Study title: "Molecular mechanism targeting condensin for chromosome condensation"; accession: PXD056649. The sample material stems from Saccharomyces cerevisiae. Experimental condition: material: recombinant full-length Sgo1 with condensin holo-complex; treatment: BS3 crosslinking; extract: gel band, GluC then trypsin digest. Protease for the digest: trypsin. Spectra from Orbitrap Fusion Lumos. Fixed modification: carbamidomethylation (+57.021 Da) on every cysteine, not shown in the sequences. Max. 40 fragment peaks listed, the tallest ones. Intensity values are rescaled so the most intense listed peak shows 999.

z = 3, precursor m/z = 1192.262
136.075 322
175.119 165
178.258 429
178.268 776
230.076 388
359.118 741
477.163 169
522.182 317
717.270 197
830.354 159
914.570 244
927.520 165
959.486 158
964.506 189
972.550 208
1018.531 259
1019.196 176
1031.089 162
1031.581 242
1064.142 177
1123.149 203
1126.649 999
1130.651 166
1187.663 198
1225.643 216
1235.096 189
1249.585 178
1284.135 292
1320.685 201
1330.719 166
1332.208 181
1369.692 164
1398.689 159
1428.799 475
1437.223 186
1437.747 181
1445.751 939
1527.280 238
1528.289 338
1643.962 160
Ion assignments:
- y1 +R, 175.119
- y8, 914.570
- y10 +PD, 1126.649
- y13 +SSK, 1428.799
- y19^2+, 1031.089
- y21^2+ +AL, 1123.149
- y26^2+, 1445.751
- y27^2+ +Y, 1527.280
- b2 +DN, 230.076
- b3 +E, 359.118
- b4 +Y, 522.182
- y26-NH3^2+, 1437.223
- PMCEQA internal, 717.270
- imm. Y, 136.075
Ranking:
1. DNEYYPMCEQALSALFTISSKPDILATDLIR	90%
Modified residues: only the fixed ones; Formula: C158H248N38O52S2; Theoretical neutral mass: 3573.7371 Da; Intensity explained: 49%; Cleavages seen: 10 of 30; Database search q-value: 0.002; Precursor neutral mass: 3573.764 Da; Stretches of unproven order: D1-N2, P6-Q10, A11-L12, S13-I18, S19-K21, P22-D23, I24-I30